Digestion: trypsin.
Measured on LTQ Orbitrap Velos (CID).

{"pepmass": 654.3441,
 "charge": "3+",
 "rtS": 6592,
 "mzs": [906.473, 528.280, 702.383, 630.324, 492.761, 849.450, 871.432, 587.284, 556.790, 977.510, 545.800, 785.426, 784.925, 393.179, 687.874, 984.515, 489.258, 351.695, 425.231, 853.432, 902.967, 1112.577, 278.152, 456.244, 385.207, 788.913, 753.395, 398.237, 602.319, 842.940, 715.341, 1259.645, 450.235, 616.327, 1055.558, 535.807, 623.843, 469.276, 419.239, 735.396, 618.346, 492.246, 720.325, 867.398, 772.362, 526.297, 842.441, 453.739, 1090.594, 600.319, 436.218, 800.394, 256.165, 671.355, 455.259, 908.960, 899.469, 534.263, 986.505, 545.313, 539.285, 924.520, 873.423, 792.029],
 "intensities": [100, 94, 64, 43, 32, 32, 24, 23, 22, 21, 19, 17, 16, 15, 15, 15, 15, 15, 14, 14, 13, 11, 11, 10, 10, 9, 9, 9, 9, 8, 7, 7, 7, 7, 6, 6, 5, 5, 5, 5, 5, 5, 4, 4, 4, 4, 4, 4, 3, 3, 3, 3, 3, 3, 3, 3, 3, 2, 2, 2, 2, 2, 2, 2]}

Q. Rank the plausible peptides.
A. GVVEAMAGGVLAGFPIVDMK (0.99)

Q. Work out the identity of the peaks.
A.
278.152  y2
393.179  y3
492.246  y4
702.383  y6
351.695  y6^2+
849.450  y7
425.231  y7^2+
906.473  y8
453.739  y8^2+
977.510  y9
489.258  y9^2+
1090.594  y10
545.800  y10^2+
623.843  y12^2+
687.874  y14^2+
753.395  y15^2+
788.913  y16^2+
853.432  y17^2+
902.967  y18^2+
256.165  b3
385.207  b4
456.244  b5
587.284  b6
715.341  b8
772.362  b9
871.432  b10
984.515  b11
1055.558  b12
1112.577  b13
1259.645  b14

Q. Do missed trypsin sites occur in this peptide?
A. Count: 0.

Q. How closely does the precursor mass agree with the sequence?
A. By calculation the m/z is 654.3460, which means an error of -2.9 ppm.

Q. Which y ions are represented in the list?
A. y2, y3, y4, y6, y7, y8, y9, y10, y12, y14, y15, y16, y17 and y18.